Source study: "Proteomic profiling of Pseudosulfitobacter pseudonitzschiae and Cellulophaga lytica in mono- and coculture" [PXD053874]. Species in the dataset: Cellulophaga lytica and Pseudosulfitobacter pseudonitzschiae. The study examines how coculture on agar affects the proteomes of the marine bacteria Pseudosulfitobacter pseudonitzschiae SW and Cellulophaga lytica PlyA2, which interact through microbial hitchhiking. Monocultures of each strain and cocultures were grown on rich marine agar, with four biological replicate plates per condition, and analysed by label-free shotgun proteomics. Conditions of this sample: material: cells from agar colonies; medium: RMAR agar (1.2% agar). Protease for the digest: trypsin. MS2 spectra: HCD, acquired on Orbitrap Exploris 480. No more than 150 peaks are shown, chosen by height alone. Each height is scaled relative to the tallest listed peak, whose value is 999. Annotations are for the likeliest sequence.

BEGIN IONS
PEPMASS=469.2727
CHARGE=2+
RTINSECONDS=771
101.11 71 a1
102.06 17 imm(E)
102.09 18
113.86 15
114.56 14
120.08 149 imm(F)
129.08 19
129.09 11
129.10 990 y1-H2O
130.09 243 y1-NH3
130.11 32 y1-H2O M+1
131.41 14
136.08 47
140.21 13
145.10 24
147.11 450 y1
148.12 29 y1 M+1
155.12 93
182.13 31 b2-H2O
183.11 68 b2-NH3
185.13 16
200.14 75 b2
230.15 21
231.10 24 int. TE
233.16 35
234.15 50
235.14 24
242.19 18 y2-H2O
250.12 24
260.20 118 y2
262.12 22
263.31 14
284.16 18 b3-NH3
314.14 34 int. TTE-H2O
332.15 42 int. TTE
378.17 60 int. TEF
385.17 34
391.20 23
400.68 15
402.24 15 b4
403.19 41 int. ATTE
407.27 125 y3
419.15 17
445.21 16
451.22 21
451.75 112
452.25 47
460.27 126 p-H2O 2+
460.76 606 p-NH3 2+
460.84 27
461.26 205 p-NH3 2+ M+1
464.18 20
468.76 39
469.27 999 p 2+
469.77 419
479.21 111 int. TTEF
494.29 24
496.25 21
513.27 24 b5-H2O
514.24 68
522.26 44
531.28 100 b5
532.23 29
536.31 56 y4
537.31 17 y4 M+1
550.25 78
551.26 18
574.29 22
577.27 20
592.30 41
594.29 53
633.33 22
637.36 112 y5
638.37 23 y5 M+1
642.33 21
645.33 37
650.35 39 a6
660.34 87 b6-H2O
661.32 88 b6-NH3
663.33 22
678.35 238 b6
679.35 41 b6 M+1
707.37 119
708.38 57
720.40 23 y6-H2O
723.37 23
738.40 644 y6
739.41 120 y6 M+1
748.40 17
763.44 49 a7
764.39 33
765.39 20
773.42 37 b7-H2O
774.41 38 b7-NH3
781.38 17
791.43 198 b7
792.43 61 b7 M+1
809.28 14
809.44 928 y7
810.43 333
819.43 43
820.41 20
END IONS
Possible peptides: {"KATTEFIK": 0.99}
Molecular formula: C43H72N10O13
Mass error: +3.0 ppm
Matched intensity: 75%
Backbone bonds with an ion: 7 of 7
From protein: Glyceraldehyde-3-phosphate dehydrogenase, type I (Celly_0009, F0REQ2)
Protein positions: 19-26
Species: Cellulophaga lytica
Order not shown by the fragments: none